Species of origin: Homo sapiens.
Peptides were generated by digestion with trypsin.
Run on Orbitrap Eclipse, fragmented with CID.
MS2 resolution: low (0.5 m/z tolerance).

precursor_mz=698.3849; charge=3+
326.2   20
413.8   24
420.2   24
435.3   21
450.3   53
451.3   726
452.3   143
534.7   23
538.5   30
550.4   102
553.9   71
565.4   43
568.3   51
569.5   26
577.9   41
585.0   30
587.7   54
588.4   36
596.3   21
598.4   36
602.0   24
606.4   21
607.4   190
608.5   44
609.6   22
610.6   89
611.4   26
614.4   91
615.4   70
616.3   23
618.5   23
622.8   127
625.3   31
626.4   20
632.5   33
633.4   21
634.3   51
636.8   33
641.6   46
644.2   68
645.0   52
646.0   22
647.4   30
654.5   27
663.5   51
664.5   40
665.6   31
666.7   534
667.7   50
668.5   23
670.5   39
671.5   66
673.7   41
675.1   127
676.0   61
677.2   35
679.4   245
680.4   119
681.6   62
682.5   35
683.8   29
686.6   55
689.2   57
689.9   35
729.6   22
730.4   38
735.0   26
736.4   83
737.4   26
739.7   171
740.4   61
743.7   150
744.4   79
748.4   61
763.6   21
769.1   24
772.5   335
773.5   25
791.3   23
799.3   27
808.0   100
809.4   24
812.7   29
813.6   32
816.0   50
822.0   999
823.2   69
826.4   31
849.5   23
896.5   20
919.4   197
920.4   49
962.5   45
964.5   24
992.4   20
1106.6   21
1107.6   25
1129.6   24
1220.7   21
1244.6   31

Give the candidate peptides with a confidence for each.
(+304.21)-QDDQQPLDLEGVK(+304.21)
ID confidence: secure

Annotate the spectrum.
451.3: y1
550.4: y2
607.4: y3
736.4: y4
849.5: y5
964.5: y6
919.4: b5
1129.6: b7
1244.6: b8
622.8: b8^2
679.4: b9^2
743.7: b10^2
772.5: b11^2
822.0: b12^2
452.3: y1 isotope
608.5: y3 isotope
737.4: y4 isotope
920.4: b5 isotope